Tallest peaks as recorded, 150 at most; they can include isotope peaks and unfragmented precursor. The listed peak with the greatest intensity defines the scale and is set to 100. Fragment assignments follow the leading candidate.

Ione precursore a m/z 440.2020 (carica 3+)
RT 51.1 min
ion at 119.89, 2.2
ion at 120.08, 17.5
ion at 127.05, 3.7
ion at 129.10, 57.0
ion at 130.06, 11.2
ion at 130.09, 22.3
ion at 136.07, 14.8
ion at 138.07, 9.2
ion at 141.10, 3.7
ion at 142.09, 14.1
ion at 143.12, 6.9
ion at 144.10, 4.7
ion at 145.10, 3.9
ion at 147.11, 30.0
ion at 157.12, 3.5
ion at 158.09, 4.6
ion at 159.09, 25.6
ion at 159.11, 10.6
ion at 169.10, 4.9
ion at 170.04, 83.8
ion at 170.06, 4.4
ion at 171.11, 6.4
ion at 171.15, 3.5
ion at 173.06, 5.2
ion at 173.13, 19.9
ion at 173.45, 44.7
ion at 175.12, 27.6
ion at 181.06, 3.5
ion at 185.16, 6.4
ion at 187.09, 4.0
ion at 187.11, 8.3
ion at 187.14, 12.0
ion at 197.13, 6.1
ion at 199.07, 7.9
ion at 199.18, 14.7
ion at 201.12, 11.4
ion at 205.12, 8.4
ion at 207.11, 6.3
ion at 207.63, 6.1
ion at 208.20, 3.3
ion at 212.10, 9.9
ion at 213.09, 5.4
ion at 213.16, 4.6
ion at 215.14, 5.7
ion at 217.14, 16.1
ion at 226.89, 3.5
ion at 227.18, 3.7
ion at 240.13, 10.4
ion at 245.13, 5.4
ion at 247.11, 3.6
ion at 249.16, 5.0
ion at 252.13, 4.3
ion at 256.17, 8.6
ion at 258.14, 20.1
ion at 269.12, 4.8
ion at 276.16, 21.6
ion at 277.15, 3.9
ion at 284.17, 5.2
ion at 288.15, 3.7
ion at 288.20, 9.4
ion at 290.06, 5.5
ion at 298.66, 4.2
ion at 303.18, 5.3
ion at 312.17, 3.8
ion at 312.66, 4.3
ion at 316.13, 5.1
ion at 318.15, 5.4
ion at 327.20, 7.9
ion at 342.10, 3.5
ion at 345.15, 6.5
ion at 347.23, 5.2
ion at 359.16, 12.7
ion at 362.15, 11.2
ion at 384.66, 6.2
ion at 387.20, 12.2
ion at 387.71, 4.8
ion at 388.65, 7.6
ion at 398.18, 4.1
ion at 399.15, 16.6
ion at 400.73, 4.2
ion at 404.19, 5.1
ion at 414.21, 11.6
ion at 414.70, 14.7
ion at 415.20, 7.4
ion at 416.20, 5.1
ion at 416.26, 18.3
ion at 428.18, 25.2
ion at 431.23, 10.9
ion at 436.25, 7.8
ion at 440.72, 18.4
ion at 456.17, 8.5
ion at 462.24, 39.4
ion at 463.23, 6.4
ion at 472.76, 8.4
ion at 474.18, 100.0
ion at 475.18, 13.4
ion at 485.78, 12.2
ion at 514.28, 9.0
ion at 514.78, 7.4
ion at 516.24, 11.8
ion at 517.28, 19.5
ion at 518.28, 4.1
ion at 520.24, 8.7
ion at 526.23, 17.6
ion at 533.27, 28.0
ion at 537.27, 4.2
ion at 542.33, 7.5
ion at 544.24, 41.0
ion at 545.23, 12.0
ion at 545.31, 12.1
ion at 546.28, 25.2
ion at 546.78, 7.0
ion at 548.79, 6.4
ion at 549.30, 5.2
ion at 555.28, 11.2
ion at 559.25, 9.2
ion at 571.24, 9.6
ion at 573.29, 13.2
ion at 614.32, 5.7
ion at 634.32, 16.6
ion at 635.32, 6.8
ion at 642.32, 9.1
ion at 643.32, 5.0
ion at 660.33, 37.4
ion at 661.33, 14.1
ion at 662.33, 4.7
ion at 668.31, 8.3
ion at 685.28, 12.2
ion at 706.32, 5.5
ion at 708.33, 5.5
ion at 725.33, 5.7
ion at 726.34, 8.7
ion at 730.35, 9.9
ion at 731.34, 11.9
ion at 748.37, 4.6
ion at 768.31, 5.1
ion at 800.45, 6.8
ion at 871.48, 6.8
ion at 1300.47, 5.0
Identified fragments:
129.10 → y1-H2O
130.09 → y1-NH3
147.11 → y1
159.09 → immonium W
159.11 → a1
258.14 → y2-H2O
276.16 → y2
359.16 → b3
384.66 → b7-H2O++
414.21 → y7-H2O++
414.70 → y7-NH3++
428.18 → DPNT internal
456.17 → b4-H2O
462.24 → y3
474.18 → b4
475.18 → b4 isotope
516.24 → y4-NH3
533.27 → y4
571.24 → b5
634.32 → y5
635.32 → y5 isotope
685.28 → b6
730.35 → y6-H2O
731.34 → y6-NH3
748.37 → y6
768.31 → b7-H2O
Proposed peptide: K[Carboxymethyl]GDDPNTAWEK
Reliability: 0.75

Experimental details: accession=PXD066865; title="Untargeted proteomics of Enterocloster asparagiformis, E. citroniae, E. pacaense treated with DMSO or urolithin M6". The enzyme used for digestion was trypsin. Recorded on Orbitrap Fusion.